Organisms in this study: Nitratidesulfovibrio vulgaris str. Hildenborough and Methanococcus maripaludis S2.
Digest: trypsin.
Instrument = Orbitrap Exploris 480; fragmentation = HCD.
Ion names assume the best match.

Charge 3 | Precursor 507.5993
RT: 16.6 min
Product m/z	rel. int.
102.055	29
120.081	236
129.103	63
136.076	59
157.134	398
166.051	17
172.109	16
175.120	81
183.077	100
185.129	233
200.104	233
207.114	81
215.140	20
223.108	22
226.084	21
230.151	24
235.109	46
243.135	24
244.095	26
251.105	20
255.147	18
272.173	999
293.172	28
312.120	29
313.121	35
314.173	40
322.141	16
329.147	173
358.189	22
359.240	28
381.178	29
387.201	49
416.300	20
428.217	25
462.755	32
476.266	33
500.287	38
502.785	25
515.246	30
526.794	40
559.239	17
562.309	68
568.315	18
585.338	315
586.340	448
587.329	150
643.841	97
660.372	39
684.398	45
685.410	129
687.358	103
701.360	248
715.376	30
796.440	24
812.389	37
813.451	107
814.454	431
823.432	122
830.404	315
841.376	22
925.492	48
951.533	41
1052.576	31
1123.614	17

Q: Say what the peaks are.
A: 120.081 Imm-F | 823.432 y6 | 687.358 y11²⁺ | 643.841 y10²⁺ | 175.120 y1 | 207.114 a2 | 562.309 y9²⁺ | 136.076 Imm-Y | 235.109 b2 | 951.533 y7 | 526.794 y8²⁺ | 660.372 y5 | 476.266 y7²⁺ | 1052.576 y8 | 102.055 Imm-E | 416.300 y3 | 1123.614 y9

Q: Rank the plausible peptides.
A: FSYATKYEDIKR - very strong, 99%
Another precursor seems to contribute: AQEVPEALR/2 at m/z 506.78, with 200.104 b2 | 329.147 b3 | 359.240 y3 | 428.217 b4 | 585.338 y5 | 813.451 y7